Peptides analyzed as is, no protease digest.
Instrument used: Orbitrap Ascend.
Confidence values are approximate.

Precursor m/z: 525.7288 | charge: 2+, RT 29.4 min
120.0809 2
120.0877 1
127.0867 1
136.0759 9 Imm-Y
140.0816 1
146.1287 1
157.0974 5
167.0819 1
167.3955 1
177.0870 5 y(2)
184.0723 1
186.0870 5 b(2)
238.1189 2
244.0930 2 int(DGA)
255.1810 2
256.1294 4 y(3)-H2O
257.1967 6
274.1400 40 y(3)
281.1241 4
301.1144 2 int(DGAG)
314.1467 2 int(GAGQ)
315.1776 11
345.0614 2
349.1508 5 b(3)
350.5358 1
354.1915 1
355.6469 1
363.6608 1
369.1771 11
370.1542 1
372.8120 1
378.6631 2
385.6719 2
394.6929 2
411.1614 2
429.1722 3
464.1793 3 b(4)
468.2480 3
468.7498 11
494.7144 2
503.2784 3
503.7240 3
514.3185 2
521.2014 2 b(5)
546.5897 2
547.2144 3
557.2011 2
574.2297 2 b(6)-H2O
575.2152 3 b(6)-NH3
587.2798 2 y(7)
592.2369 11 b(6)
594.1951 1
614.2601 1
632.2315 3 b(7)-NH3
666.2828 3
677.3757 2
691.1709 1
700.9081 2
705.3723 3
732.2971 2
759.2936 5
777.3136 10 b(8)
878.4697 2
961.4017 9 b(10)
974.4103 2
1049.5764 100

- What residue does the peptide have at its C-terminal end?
  That is alanine (A).

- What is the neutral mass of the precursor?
  Take the m/z, subtract 1.00728, multiply what remains by 2, and you get 1049.443 Da.

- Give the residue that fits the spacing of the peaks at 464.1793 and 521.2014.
  The peaks are 57.0221 apart, matching glycine (G) with residue mass 57.0215.

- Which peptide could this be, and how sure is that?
  NAYDGAGQPSA, confident

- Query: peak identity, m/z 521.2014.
  m/z 521.2014 is assigned as b(5), that is, the first 5 residues (NAYDG), charge 1+.

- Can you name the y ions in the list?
  y2, y3 and y7.